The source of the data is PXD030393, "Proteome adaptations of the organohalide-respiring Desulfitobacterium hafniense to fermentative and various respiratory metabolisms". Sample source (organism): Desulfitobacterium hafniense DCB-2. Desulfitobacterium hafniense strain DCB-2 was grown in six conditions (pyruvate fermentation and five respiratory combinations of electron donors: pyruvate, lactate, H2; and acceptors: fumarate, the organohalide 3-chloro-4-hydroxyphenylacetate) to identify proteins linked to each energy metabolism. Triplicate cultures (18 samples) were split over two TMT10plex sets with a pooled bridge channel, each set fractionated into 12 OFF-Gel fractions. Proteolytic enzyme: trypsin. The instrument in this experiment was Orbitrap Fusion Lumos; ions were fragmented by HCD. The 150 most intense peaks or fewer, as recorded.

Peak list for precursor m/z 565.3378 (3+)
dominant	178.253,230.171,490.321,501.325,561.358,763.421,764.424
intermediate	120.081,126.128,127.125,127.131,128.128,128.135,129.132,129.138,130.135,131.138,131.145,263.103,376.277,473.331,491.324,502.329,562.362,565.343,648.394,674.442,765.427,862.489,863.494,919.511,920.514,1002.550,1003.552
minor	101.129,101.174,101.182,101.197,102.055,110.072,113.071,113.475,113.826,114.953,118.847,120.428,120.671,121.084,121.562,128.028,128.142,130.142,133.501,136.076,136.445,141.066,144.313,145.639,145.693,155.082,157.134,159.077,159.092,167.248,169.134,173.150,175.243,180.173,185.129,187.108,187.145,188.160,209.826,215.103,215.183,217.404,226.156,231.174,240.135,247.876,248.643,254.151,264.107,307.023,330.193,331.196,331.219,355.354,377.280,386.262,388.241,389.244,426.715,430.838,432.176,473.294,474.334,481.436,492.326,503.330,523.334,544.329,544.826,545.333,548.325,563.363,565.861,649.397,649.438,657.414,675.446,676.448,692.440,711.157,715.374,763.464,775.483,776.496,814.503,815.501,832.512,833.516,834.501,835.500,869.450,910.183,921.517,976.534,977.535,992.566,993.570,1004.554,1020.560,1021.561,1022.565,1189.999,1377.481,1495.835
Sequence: [TMT6plex]-TGIFDVGTLANK[TMT6plex], very strong, 99%
Elemental formula: C71[13C]8H130N16[15N]2O22; Explained intensity: 82%; From protein: Aldehyde oxidase and xanthine dehydrogenase molybdopterin binding (Dhaf_3146, B8G1B6); Location: 791-802; Measured neutral mass: 1692.992 Da; Peptide ends: one end was not made by the enzyme
Fragment ions:
ion	m/z
b(5)+	763.42
y(3)+	561.36
b(5)+ 13C	764.42
y(2)+	490.32
b(3)+	501.33
tag ion	230.17
y(1)+	376.28
b(5)+ 13C2	765.43
y(3)+ 13C	562.36
reporter	129.13
Imm-F	120.08
b(7)+	919.51
b(8)-H2O+ 13C	1003.55
reporter	131.15
reporter	129.14
reporter	126.13
reporter	128.14
reporter	127.13
b(8)-H2O+	1002.55
b(4)+	648.39
FD internal	263.10
reporter	127.13
y(2)+ 13C	491.32
reporter	128.13
b(3)+ 13C	502.33
b(7)+ 13C	920.51
b(6)+	862.49
a(3)+	473.33
y(4)+	674.44
b(6)+ 13C	863.49
reporter	130.14
reporter	131.14
b(8)+	1020.56
b(2)+	388.24
reporter	130.14
b(4)+ 13C	649.40
b(8)-H2O+ 13C2	1004.55
b(8)+ 13C	1021.56
y(1)+ 13C	377.28
y(2)-NH3+	473.29
y(6)+	832.51
y(4)+ 13C	675.45
b(7)+ 13C2	921.52
a(8)+	992.57
DV-CO internal	187.11
y(3)-NH3+	544.33
y(3)+ 13C2	563.36
b(1)+	331.22
b(8)+ 13C2	1022.57
GT internal	159.08
y(6)-H2O+	814.50
b(2)+ 13C	389.24
LA-CO internal	157.13
tag ion 13C	231.17
a(6)+	834.50
y(4)+ 13C2	676.45
DV internal	215.10
y(6)-H2O+ 13C	815.50
y(6)+ 13C	833.52
LA internal	185.13
a(8)+ 13C	993.57
a(6)+ 13C	835.50
y(5)+	775.48
b(3)+ 13C2	503.33
y(2)+ 13C2	492.33
a(3)+ 13C	474.33
GT-H2O internal	141.07
FD internal 13C	264.11
y(4)-NH3+	657.41
reporter	128.14
Imm-F 13C	121.08